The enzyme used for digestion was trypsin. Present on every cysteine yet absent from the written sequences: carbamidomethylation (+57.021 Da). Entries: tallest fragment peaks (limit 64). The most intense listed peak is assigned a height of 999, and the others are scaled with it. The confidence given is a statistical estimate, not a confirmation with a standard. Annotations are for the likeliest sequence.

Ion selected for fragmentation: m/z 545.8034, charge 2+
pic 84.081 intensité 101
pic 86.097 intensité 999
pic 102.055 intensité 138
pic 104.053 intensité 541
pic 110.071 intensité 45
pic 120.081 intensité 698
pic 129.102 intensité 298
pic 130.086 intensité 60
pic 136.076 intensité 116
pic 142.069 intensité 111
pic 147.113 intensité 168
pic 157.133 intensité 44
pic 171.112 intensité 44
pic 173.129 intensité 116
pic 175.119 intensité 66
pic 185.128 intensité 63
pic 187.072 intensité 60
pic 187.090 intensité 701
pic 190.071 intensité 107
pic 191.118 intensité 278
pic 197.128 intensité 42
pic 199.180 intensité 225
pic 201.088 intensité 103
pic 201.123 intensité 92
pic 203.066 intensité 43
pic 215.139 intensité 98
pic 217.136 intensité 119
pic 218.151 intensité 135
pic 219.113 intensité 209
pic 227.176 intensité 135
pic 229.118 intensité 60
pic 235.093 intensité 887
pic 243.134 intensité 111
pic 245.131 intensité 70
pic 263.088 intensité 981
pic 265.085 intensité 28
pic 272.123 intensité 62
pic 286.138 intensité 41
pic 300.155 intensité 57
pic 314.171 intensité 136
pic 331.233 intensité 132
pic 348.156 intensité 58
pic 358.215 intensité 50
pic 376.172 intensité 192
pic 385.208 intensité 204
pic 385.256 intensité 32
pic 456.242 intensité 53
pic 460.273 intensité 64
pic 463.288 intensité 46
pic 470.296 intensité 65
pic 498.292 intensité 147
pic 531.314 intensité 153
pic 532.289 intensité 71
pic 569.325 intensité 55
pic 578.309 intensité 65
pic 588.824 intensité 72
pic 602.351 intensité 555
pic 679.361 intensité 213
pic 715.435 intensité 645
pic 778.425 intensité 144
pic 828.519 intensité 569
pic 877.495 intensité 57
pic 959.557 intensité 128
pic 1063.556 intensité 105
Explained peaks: 147.113 [y1], 218.151 [y2], 331.233 [y3], 460.273 [y4], 531.314 [y5], 602.351 [y6], 715.435 [y7], 828.519 [y8], 959.557 [y9], 263.088 [b2], 376.172 [b3], 129.102 [y1-18], 130.086 [y1-17], 201.123 [y2-17], 235.093 [a2], 157.133 [internal LA-28], 185.128 [internal LA], 199.180 [internal LL-28], 201.088 [internal AE], 215.139 [internal EL-28], 217.136 [internal ML-28], 227.176 [internal LL], 243.134 [internal EL], 245.131 [internal ML], 272.123 [internal AAE], 314.171 [internal AEL], 358.215 [internal MLL], 385.208 [internal LAAE], 84.081 [imm K-17], 86.097 [imm L/I], 102.055 [imm E], 104.053 [imm M]
Best candidate: MMLLAAELAK, 50%; or MMILAAELAK, 50%
Probable second peptide in the scan: FAELLGEVVTDSTKK, charge 3, m/z 546.30; its peaks: 219.113 [b2], 348.156 [b3], 463.288 [y4], 679.361 [y6], 778.425 [y7], 877.495 [y8], 1063.556 [y10]